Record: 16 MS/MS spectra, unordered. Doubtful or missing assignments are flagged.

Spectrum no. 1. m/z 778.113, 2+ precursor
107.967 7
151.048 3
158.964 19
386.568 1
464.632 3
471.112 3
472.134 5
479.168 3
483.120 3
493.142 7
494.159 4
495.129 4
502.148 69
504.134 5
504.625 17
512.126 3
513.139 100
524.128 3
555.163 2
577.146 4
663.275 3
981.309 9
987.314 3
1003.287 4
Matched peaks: nothing assigned
What it could be: none found

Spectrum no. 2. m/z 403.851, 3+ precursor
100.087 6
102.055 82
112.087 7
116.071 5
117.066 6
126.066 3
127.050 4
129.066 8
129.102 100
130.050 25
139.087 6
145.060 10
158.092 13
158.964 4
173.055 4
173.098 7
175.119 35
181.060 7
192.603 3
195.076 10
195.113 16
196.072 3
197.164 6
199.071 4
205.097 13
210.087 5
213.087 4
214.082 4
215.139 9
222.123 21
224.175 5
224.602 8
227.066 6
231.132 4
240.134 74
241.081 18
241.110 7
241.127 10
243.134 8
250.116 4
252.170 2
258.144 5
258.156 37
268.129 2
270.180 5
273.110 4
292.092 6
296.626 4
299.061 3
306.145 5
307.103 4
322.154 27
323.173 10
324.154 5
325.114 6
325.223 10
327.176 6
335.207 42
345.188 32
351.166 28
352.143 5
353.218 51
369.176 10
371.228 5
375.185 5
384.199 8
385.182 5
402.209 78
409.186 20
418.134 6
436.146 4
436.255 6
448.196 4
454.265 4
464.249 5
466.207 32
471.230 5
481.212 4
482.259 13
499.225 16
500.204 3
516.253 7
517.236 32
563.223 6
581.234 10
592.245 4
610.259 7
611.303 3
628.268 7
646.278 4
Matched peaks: nothing assigned
What it could be: unidentified

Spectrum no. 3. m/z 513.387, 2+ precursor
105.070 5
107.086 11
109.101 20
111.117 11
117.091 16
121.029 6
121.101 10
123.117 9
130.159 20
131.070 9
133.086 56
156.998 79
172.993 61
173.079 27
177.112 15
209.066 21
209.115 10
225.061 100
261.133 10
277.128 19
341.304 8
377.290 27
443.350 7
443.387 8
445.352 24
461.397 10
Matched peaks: nothing assigned
What it could be: no reliable match

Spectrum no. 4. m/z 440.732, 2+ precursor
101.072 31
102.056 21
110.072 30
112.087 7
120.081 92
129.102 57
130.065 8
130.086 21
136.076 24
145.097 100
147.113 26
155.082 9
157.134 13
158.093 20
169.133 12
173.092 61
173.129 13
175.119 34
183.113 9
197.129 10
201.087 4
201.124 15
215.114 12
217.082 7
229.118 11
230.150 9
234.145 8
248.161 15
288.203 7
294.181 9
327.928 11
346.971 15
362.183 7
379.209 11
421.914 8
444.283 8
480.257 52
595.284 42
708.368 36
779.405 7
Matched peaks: 175.119 y1 +R; 379.209 y3 +FG; 480.257 y4 +T; 595.284 y5 +D; 708.368 y6 +L; 779.405 y7 +A; 173.092 b2 +TA; 158.093 y1-NH3; 215.114 y2-NH3; 362.183 y3-NH3; 155.082 b2-H2O; 145.097 a2; 201.124 int(LD-CO); 217.082 int(DT); 229.118 int(LD); 112.087 Imm-R-NH3; 120.081 Imm-F
What it could be: {"TALDTFGR": "high, 98%"}

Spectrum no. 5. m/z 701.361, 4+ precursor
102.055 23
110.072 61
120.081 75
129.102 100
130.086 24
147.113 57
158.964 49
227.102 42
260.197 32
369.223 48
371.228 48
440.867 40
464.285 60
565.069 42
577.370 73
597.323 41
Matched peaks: 147.113 y1 +K; 260.197 y2 +I; 464.285 y4 +GF; 577.370 y5 +I; 371.228 b3 +KIE; 597.323 b5 +PE; 129.102 y1-H2O; 130.086 y1-NH3; 227.102 int(EP); 102.055 Imm-E; 110.072 Imm-H; 120.081 Imm-F
What it could be: {"KIEPELDGSSAVTSHDSSTNGLIGFIK": "low, 60%"}

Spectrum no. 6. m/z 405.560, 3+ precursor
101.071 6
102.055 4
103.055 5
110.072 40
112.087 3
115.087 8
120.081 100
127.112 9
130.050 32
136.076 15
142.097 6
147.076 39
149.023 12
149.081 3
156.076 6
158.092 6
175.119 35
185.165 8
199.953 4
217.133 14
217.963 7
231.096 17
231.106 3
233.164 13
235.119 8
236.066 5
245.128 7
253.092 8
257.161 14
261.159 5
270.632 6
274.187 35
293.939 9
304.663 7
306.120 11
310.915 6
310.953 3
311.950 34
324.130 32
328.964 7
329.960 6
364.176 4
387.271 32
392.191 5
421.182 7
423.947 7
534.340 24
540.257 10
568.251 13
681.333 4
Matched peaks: 175.119 y1 +R; 274.187 y2 +V; 387.271 y3 +I; 534.340 y4 +F; 324.130 b3 +ADH; 421.182 b4 +P; 568.251 b5 +F; 681.333 b6 +L; 158.092 y1-NH3; 257.161 y2-NH3; 306.120 b3-H2O; 540.257 a5; 217.133 int(PF-CO); 233.164 int(FL-CO); 235.119 int(HP); 245.128 int(PF); 253.092 int(DH); 261.159 int(FL); 110.072 Imm-H; 112.087 Imm-R-NH3; 120.081 Imm-F
What it could be: {"ADHPFLFIVR": "high, 98%"}

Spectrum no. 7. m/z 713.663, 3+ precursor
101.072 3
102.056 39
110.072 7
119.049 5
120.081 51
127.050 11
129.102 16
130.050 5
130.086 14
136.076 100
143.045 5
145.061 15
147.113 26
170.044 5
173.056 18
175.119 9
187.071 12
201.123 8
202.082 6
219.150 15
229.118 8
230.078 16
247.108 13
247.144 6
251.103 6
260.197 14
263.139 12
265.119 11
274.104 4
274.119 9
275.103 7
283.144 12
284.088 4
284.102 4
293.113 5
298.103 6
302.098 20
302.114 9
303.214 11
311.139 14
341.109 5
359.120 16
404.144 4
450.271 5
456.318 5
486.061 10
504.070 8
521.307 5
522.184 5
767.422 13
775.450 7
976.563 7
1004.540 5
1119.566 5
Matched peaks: nothing assigned
What it could be: no reliable match

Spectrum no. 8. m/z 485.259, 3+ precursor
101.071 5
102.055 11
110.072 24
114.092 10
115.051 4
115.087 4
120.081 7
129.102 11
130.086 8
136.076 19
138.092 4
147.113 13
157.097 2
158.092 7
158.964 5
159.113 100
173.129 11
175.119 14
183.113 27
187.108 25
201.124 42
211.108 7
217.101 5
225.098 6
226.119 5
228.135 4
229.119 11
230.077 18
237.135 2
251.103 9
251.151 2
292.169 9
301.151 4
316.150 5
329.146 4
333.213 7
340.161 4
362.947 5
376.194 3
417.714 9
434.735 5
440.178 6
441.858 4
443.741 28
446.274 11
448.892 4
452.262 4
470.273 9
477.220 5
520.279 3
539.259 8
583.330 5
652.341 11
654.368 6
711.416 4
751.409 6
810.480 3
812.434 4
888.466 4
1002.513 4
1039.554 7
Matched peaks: 147.113 y1 +K; 333.213 y3 +SV; 470.273 y4 +H; 711.416 y6 +QL; 810.480 y7 +V; 1039.554 y10 +GGD; 520.279 y10++; 187.108 b2 +SV; 316.150 b3 +E; 129.102 y1-H2O; 130.086 y1-NH3; 452.262 y4-H2O; 159.113 a2; 230.077 int(GGD); 329.146 int(VGGD); 101.071 Imm-Q; 102.055 Imm-E; 110.072 Imm-H
What it could be: {"SVEVGGDVQLHSVK": "fairly high, 95%"}

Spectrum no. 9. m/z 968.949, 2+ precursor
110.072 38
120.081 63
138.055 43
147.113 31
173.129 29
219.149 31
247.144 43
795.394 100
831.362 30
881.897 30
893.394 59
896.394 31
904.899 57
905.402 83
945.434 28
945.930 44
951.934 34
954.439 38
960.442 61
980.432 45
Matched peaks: nothing assigned
What it could be: none found

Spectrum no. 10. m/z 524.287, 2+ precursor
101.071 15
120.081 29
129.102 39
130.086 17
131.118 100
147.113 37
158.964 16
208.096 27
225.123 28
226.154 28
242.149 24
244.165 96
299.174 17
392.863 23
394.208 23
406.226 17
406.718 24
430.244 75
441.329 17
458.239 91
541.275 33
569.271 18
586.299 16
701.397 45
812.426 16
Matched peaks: nothing assigned
What it could be: unknown

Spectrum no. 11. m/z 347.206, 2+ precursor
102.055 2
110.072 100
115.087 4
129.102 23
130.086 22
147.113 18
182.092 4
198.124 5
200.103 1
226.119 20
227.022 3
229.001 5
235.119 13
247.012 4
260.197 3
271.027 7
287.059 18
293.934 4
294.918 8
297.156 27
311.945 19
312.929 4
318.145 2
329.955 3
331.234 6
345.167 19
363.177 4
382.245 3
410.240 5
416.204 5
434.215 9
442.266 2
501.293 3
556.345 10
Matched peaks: 147.113 y1 +K; 260.197 y2 +L; 226.119 b3 +GAP; 297.156 b4 +A; 434.215 b5 +H; 129.102 y1-H2O; 130.086 y1-NH3; 416.204 b5-H2O; 198.124 a3; 110.072 Imm-H
What it could be: {"GAPAHLK": "very low, 25%"}

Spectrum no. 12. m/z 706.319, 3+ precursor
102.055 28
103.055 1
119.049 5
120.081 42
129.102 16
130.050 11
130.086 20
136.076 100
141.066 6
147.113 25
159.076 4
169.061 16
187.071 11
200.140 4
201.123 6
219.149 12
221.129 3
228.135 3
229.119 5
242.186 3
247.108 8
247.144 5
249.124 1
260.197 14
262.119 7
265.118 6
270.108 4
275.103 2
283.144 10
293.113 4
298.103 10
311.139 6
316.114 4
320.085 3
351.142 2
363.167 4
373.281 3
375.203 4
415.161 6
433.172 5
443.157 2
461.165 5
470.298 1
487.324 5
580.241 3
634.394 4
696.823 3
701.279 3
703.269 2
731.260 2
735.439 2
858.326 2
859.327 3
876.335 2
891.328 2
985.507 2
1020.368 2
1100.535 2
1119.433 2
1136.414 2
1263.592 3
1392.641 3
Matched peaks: nothing assigned
What it could be: no confident match

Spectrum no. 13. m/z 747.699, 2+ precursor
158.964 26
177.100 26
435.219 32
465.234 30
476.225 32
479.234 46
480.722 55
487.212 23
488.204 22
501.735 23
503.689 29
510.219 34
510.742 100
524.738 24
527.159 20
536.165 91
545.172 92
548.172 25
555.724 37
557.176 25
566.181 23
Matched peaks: nothing assigned
What it could be: unidentified

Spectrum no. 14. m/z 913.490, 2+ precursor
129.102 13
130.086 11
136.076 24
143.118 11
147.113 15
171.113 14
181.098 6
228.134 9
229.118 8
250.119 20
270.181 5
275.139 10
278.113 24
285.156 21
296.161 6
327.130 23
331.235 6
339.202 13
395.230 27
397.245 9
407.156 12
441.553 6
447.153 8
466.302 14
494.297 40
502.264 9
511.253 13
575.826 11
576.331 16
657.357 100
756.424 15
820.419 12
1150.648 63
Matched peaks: nothing assigned
What it could be: no confident match

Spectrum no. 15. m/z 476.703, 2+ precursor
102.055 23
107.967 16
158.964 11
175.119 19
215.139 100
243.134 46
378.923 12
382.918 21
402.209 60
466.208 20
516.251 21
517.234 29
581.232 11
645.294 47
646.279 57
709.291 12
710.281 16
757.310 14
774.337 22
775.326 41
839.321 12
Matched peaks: nothing assigned
What it could be: no confident match

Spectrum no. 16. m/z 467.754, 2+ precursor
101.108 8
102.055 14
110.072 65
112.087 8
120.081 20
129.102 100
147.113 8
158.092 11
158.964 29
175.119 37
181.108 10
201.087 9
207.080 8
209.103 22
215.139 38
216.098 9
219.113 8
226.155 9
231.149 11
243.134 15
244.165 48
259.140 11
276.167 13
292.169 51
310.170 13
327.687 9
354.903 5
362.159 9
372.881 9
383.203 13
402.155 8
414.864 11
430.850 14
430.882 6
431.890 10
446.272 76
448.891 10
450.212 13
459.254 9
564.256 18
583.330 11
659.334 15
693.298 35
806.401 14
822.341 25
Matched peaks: 147.113 y1 +K; 244.165 y2 +P; 459.254 y4 +SQ; 659.334 y6 +AE; 806.401 y7 +F; 276.167 b2 +KF; 129.102 y1-H2O; 226.155 y2-H2O; 259.140 b2-NH3; 101.108 a1; 102.055 Imm-E; 120.081 Imm-F
What it could be: {"KFAESQPK": "medium, 80%"}

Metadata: The sample originates from Rattus norvegicus. Proteins were subjected to digestion with trypsin.